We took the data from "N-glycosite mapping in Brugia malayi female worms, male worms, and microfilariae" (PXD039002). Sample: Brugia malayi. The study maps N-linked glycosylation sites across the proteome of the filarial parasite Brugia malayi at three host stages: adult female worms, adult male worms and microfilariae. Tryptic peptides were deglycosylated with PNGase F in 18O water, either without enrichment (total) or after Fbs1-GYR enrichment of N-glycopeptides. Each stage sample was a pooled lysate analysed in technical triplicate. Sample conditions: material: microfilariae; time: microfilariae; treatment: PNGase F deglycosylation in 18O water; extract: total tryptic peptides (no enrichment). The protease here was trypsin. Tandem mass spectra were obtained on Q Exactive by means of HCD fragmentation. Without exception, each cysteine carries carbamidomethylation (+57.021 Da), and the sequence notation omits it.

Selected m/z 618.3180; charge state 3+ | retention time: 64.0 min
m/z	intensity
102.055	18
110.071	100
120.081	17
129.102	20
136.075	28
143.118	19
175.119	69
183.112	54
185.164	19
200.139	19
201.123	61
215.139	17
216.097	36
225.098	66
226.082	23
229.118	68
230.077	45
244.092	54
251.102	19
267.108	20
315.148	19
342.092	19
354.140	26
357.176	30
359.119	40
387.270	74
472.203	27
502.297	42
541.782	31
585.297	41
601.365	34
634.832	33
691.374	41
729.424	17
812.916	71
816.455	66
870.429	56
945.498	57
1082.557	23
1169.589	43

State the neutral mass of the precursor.
1851.932 Da, where the mass equals 3 times (m/z − 1.00728).

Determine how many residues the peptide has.
The peptide is 16 residues long.

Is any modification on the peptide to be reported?
None to report.

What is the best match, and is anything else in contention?
LDNELVSHESQVDLVR
Estimated confidence: very high

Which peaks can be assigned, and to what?
  102.055 Imm-E
  110.071 Imm-H
  175.119 y1
  201.123 a2
  216.097 int. SQ
  225.098 int. SH
  226.082 int. NE-H2O
  229.118 b2
  230.077 int. DN
  244.092 int. NE
  267.108 int. HE
  354.140 int. SHE
  357.176 int. NEL
  359.119 int. DNE
  387.270 y3
  472.203 b4
  502.297 y4
  541.782 y9^2
  601.365 y5
  634.832 y11^2
  691.374 y12^2
  729.424 y6
  812.916 y14^2
  816.455 y7
  870.429 y15^2
  945.498 y8
  1082.557 y9
  1169.589 y10

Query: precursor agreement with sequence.
The calculated m/z is 618.3182, so the error is -0.3 ppm.

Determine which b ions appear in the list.
b2 and b4.

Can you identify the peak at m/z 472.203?
mz=472.203; ion=b4; description=the first 4 residues (LDNE), charge 1+